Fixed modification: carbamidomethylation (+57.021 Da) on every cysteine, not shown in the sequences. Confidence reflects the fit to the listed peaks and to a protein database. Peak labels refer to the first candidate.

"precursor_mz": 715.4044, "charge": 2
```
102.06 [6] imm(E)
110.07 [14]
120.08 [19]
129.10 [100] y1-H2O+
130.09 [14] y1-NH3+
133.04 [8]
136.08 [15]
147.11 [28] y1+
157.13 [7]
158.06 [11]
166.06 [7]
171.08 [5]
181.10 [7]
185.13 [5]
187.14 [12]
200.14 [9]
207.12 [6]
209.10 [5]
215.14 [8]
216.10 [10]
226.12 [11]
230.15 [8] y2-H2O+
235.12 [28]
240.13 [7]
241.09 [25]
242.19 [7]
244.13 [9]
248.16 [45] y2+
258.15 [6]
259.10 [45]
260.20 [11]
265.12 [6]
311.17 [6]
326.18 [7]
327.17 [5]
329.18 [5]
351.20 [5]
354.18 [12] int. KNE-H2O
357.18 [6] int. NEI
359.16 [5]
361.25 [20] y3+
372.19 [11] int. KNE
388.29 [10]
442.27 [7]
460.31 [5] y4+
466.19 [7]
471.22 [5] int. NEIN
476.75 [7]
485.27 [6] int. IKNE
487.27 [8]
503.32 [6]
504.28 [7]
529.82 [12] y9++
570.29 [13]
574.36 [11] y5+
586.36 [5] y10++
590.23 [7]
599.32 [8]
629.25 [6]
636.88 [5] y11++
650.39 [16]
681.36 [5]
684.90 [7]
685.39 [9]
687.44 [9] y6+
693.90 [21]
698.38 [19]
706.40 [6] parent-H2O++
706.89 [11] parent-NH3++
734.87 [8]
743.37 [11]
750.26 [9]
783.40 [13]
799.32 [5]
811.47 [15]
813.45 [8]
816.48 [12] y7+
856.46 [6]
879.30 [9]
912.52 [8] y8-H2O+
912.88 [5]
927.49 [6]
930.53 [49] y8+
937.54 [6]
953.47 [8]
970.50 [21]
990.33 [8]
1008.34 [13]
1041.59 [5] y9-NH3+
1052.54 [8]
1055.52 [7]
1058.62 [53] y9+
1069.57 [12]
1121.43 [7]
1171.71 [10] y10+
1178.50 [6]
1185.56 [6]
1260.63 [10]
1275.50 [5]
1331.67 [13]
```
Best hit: [Acetyl]-N[Deamidated]TIKNEINVITK (90%)
Elemental formula: C62H108N16O22
Mass error: +8.3 ppm
Matched intensity: 39%
Cleavages seen: 11 of 11
Measured neutral mass: 1428.794 Da
Stretches of unproven order: none

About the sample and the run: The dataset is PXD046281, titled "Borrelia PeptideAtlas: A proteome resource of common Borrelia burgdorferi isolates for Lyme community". The sample is from Borreliella burgdorferi. Sample conditions: run type: fraction series; strain: B31-5A4; extract: total proteome, high pH reversed-phase fractionation; fraction: fraction 2.